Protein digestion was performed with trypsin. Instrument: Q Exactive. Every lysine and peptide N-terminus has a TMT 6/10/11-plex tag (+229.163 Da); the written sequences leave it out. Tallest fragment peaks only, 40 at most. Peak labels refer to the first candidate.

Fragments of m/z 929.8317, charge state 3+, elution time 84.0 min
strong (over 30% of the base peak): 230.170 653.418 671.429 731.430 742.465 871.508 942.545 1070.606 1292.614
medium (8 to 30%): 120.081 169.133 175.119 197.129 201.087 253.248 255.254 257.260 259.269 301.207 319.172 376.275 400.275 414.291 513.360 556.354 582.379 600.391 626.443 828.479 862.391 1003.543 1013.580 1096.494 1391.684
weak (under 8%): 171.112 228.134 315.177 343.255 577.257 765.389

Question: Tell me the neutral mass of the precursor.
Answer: Evaluating 3 × (m/z − 1.00728) gives 2786.473 Da.

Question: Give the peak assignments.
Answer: 120.081 = imm. F; 169.133 = int VP-CO; 171.112 = int GL; 175.119 = y1+; 197.129 = int VP; 201.087 = int AE; 228.134 = int LN; 230.170 = whole tag; 301.207 = b1+; 319.172 = y3+; 400.275 = b2+; 513.360 = b3+; 577.257 = y5+; 582.379 = b4-H2O+; 600.391 = b4+; 653.418 = b5-H2O+; 671.429 = b5+; 742.465 = b6+; 862.391 = y8+; 871.508 = b7+; 942.545 = b8+; 1013.580 = b9+; 1070.606 = b10+; 1096.494 = y10+; 1292.614 = y12+; 1391.684 = y13+

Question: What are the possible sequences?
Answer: AVISAAEAAGLNVVPVSFGVEEESGR - very strong, 99%

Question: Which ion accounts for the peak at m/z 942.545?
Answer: The ion b8+ accounts for m/z 942.545: the first 8 residues (AVISAAEA), charge 1+.

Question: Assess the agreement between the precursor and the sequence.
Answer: Error +2.8 ppm vs. calculated m/z 929.8291.